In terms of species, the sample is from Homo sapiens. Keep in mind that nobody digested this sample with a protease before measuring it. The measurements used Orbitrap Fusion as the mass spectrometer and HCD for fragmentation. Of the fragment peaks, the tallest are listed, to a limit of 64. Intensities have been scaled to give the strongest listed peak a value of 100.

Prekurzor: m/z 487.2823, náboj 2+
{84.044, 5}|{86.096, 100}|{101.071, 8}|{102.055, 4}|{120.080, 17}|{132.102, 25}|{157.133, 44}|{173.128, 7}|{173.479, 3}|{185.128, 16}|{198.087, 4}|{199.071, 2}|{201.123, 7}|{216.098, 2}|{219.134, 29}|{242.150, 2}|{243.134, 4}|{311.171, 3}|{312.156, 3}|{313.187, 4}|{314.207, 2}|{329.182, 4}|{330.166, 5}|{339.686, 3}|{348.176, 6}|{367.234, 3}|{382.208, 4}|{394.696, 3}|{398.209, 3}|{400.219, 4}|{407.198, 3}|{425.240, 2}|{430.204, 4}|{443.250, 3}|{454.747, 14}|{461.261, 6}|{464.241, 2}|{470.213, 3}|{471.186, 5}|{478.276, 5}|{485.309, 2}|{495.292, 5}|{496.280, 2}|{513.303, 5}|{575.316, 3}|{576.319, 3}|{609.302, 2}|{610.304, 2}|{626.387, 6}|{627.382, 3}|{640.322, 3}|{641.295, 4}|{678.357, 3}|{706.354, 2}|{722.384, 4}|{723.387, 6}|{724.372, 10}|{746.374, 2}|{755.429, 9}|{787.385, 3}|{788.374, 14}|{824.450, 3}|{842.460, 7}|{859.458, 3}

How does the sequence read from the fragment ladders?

For precursor m/z 487.2823 and charge 2+: neutral mass 972.550 Da.

y ladder (C-terminus first), start = water + proton (19.018):
y1 132.102: +113.084 = L/I
y2 219.134: +87.032 = S
y3 348.176: +129.042 = E
y4 461.261: +113.085 = L/I
What remains between the final y ion and the whole peptide (MH+)? 512.30 = residues left unassigned

The b-ion series, read from the N-terminus, with a start of 1.007 (one proton):
b2 185.128: +184.121 = tentatively A + L/I, order unknown
b3 313.187: +128.059 = Q
b4 400.219: +87.032 = S
b5 513.303: +113.084 = L/I
b6 626.387: +113.084 = L/I
b7 755.429: +129.042 = E
b8 842.460: +87.031 = S
From the last b ion up to MH+ less water: 113.09 = L/I

Result: [184.121]QSLLESL, incomplete where a mass is shown. Any L could be I.

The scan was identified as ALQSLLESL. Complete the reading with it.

- AL: calculated 184.121, observed 184.121
Calculated mass 972.549 Da; observed 972.550 Da.

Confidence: confident, 99%
Peak assignments:
L/I immonium: 86.10
a2: 157.13
y2: 219.13
y1: 132.10
b2: 185.13
b7: 755.43
Q immonium: 101.07
b8: 842.46
y2-H2O: 201.12
y4: 461.26
y3: 348.18
b6: 626.39
b5-H2O: 495.29
y3-H2O: 330.17
b5: 513.30
E-H2O immonium: 84.04
prec-H2O++: 478.28
internal LE: 243.13
b3: 313.19
E immonium: 102.06
b4: 400.22
b4-H2O: 382.21
internal QS-H2O: 198.09
internal LQS: 329.18
internal LQS-H2O: 311.17
b8-H2O: 824.45
y4-H2O: 443.25
internal QS: 216.10
b5-NH3: 496.28
internal LQ: 242.15
a5: 485.31
internal SLL: 314.21